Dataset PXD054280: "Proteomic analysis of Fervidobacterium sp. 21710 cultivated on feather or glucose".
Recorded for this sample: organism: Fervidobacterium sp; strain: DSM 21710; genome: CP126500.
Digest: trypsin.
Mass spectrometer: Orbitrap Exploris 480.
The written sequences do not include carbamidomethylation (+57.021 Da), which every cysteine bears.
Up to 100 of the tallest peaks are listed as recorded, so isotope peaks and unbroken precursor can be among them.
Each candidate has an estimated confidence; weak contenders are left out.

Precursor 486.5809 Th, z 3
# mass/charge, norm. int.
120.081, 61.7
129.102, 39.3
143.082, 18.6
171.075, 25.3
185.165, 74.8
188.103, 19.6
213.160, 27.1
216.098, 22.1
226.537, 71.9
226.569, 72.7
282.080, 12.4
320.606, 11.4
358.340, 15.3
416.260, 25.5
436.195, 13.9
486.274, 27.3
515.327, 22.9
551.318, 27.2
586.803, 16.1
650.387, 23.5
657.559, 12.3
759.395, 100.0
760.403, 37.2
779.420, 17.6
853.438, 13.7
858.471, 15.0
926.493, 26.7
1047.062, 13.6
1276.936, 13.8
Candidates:
  NTASGTFEVFKEK (prob. 0.90)
Modifications: none; Elemental formula: C65H100N16O22; Theoretical neutral mass: 1456.7198 Da; Precursor mass error: +0.7 ppm; Bonds covered: 5 of 12; Stretches of unproven order: N1-T2, A3-T6, F10-K13
Labelled peaks: 551.318 = y4, 650.387 = y5, 779.420 = y6, 926.493 = y7, 216.098 = b2, 129.102 = y1-H2O, 188.103 = a2, 120.081 = imm. F
Probable co-eluting peptide: LVDEVGIAR (2+), giving 213.160 = b2, 416.260 = y4, 515.327 = y5, 759.395 = y7, 858.471 = y8